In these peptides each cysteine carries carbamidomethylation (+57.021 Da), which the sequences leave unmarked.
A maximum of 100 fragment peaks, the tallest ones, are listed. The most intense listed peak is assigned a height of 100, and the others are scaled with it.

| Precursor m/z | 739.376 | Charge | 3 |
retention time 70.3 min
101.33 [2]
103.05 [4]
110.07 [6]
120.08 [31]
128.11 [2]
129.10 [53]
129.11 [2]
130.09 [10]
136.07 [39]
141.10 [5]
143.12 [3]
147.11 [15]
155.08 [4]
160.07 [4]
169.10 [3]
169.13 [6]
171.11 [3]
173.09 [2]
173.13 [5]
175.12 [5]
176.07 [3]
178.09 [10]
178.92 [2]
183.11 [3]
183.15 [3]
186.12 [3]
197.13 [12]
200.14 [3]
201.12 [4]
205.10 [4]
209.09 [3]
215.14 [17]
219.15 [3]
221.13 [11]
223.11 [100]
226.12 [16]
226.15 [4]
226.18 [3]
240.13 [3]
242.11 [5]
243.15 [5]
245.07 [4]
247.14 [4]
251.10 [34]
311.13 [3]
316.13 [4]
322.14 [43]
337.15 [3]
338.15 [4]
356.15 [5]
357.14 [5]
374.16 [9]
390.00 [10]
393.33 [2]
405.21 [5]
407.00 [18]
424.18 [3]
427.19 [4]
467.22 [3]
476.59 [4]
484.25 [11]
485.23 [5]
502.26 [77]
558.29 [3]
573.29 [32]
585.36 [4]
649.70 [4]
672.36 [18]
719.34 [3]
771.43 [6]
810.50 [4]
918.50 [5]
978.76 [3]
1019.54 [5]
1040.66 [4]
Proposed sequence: SYALLDENKYTFVVAPGSNK
How sure: high
Chemical formula: C101H154N24O32
Calculated monoisotopic mass: 2215.1161 Da
Explained intensity: 70%
Cleavages seen: 10 of 19
Taxon: Streptomyces coelicolor
Precursor neutral mass: 2215.106 Da
Fragment ions: 147.11 y1, 405.21 y4, 502.26 y5, 573.29 y6, 672.36 y7, 771.43 y8, 918.50 y9, 1019.54 y10, 251.10 b2, 322.14 b3, 129.10 y1-18, 130.09 y1-17, 484.25 y5-18, 485.23 y5-17, 223.11 a2, 141.10 internal AP-28, 143.12 internal VA-28, 155.08 internal PG, 169.10 internal AP, 171.11 internal VA, 219.15 internal FV-28, 226.12 internal APG, 242.11 internal PGS, 245.07 internal DE, 247.14 internal FV, 356.15 internal PGSN, 120.08 imm(F), 136.07 imm(Y)

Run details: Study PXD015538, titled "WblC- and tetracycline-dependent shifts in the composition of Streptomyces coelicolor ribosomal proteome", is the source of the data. Species of origin: Streptomyces coelicolor A3(2). Digestion enzyme: trypsin. Instrument used: Q Exactive. Fragmentation used: HCD.